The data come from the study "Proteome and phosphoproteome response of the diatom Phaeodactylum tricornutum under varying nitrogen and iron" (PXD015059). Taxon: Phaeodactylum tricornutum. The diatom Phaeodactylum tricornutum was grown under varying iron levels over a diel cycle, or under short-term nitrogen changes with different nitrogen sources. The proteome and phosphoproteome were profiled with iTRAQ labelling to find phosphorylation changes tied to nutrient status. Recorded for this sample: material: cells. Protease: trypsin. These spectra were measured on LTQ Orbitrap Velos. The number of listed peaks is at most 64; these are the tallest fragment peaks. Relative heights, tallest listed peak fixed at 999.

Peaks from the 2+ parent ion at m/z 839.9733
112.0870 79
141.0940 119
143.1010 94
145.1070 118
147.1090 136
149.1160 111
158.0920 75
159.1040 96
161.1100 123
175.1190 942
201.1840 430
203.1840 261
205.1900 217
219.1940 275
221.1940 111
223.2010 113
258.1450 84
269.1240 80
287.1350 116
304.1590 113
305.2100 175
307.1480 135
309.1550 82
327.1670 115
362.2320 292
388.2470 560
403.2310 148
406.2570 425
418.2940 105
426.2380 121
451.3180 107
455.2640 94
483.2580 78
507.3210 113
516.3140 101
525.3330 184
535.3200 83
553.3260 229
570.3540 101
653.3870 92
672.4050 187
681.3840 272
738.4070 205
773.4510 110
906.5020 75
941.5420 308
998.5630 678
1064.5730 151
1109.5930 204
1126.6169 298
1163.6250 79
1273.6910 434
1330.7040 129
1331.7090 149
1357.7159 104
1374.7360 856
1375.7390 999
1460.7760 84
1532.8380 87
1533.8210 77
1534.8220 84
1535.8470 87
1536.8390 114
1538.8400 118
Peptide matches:
1) (itraq8)-TFQGPATGVIVER (99%)
PTMs: an iTRAQ 8-plex tag on the N-terminus
Elemental formula: C68[13C]7H123N20[15N]O22
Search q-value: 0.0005
Source protein: Ribulose bisphosphate carboxylase large chain (rbcL, Q9TK52)
Protein positions: 151-163
Taxon: Phaeodactylum tricornutum
Measured neutral mass: 1677.932 Da
Residues the ladder does not order: P5-A6
What each peak is: 112.0870 (immonium R-NH3), 158.0920 (y1-NH3), 175.1190 (y1), 258.1450 (int TGV), 287.1350 (y2-NH3), 304.1590 (y2), 305.2100 (tag ion), 327.1670 (int GPAT), 403.2310 (y3), 406.2570 (b1), 426.2380 (int PATGV), 516.3140 (y4), 525.3330 (a2), 535.3200 (b2-H2O), 553.3260 (b2), 653.3870 (a3), 672.4050 (y6), 681.3840 (b3), 738.4070 (b4), 773.4510 (y7), 906.5020 (b6), 941.5420 (y9), 998.5630 (y10), 1064.5730 (b8), 1109.5930 (y11-NH3), 1126.6169 (y11), 1163.6250 (b9), 1273.6910 (y12)